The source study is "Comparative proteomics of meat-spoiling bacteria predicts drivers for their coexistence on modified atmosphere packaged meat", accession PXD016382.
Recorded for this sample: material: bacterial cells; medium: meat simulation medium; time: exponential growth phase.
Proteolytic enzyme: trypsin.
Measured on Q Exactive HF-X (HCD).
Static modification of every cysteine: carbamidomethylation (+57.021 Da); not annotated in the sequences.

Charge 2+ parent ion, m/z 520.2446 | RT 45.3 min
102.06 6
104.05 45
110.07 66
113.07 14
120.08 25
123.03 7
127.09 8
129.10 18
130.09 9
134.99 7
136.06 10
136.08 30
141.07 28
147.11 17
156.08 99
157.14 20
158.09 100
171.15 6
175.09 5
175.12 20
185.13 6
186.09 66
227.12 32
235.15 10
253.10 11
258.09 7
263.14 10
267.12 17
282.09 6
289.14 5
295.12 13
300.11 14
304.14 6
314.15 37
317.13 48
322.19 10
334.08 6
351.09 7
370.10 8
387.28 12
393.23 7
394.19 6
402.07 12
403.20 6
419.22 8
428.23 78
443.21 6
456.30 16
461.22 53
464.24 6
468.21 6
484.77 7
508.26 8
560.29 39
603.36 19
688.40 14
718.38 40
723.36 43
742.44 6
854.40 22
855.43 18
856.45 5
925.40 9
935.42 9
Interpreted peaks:
156.08  y1
227.12  y2
314.15  y3
461.22  y4
560.29  y5
723.36  y6
854.40  y7
186.09  b2
317.13  b3
443.21  y4-H2O
300.11  b3-NH3
158.09  a2
289.14  a3
235.15  internal YV-CO
263.14  internal YV
267.12  internal MY-CO
295.12  internal MY
104.05  imm(M)
110.07  imm(H)
120.08  imm(F)
136.08  imm(Y)
First choice: NAMYVFSAH
Confidence: near certain
Modifications: none
Calculated mass: 1038.4593 Da
Precursor mass error: +14.7 ppm
Explained intensity: 59%
From protein: Coproporphyrin III ferrochelatase (hemH, A0A2X0R689)
Location: 174-182
Protein's organism: Brochothrix thermosphacta
Precursor neutral mass: 1038.475 Da
Specificity: one end was not made by the enzyme